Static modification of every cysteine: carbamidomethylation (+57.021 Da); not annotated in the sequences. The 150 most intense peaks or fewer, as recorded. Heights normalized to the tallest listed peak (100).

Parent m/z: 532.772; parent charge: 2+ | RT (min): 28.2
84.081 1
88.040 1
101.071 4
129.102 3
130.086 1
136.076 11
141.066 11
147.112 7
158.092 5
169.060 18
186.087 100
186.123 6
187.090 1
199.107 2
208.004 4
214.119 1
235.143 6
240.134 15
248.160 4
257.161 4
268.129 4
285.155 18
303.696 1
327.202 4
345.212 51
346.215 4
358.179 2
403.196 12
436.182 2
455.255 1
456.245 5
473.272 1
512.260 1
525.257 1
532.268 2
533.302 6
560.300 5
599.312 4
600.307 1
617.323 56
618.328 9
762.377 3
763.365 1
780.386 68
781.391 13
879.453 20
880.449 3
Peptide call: ANVYGSQPTK
Certainty: firm
Mods: none
Theoretical neutral mass: 1063.5298 Da
Share of listed intensity explained: 87%
Bonds covered: 8 of 9
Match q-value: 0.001
Protein: YncI copper-binding domain-containing protein (RAM_00475, A0A9R0NQ68)
Residues: 33-42
Species: Amycolatopsis mediterranei
Precursor neutral mass: 1063.529 Da
Specificity: one end was not made by the enzyme
Peak annotations: immonium K-NH3 = 84.08; immonium Q = 101.07; y1-H2O = 129.10; y1-NH3 = 130.09; immonium Y = 136.08; y1 = 147.11; a2 = 158.09; b2-NH3 = 169.06; b2 = 186.09; internal-NV-CO = 186.12; b2 13C = 187.09; internal-PT = 199.11; internal-NV = 214.12; y2 = 248.16; a3 = 257.16; b3-NH3 = 268.13; b3 = 285.16; y3-H2O = 327.20; y3 = 345.21; y3 13C = 346.22; internal-YGSQ = 436.18; y4-H2O = 455.26; y4-NH3 = 456.25; y4 = 473.27; y5 = 560.30; y6-H2O = 599.31; y6 = 617.32; y6 13C = 618.33; y7-H2O = 762.38; y7-NH3 = 763.37; y7 = 780.39; y7 13C = 781.39; y8 = 879.45; y8 13C = 880.45

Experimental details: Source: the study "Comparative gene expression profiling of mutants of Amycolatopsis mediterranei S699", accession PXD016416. The sample was taken from Amycolatopsis mediterranei S699. Sample conditions: material: cells. Digestion protease: trypsin. The spectra were recorded on Q Exactive.